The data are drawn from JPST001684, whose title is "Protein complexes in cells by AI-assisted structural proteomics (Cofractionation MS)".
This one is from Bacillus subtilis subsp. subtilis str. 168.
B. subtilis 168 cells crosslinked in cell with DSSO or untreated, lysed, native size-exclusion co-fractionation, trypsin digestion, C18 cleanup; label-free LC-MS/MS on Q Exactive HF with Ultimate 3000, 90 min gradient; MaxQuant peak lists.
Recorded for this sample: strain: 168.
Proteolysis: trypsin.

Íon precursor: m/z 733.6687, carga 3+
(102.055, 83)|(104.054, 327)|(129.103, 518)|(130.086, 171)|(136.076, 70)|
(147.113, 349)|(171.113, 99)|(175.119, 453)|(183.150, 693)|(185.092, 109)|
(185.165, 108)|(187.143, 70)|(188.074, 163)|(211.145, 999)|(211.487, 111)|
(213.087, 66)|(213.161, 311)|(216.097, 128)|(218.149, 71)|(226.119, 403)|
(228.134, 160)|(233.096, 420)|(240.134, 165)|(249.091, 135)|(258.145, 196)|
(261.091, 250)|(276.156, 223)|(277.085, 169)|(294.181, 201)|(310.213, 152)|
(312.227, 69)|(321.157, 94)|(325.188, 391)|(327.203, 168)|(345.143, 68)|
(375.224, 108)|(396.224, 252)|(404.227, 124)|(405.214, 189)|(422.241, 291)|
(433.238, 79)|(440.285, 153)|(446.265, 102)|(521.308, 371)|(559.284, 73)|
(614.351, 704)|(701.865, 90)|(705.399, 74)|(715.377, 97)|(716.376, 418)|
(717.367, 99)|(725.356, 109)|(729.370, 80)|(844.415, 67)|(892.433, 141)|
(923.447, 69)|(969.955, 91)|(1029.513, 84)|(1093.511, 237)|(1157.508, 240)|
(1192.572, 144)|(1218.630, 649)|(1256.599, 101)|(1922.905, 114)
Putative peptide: METNEQTM(+15.99)PTKYDPAAVEK (prob. 0.95); else M(+15.99)ETNEQTMPTKYDPAAVEK (prob. 0.05)
The site of the modification is ambiguous.
Mods: oxidation on M8; Chemical formula: C92H147N23O35S2; Calculated monoisotopic mass: 2197.9871 Da; Intensity explained: 37%; Cleavages seen: 9 of 18; From protein: Valine--tRNA ligase (valS, Q05873); Location: 1-19; Species: Bacillus subtilis
Explained peaks (best match):
m/z 102.055: immonium E
m/z 104.054: immonium M
m/z 129.103: y1-H2O
m/z 130.086: y1-NH3
m/z 136.076: immonium Y
m/z 147.113: y1
m/z 233.096: a2
m/z 240.134: int. PAA
m/z 258.145: y2-H2O
m/z 261.091: b2
m/z 276.156: y2
m/z 327.203: int. PTK
m/z 345.143: int. ETN
m/z 375.224: y3
m/z 446.265: y4
m/z 614.351: y6
m/z 725.356: y13-NH3++
m/z 729.370: y7
m/z 892.433: y8
m/z 969.955: y17++
m/z 1218.630: y11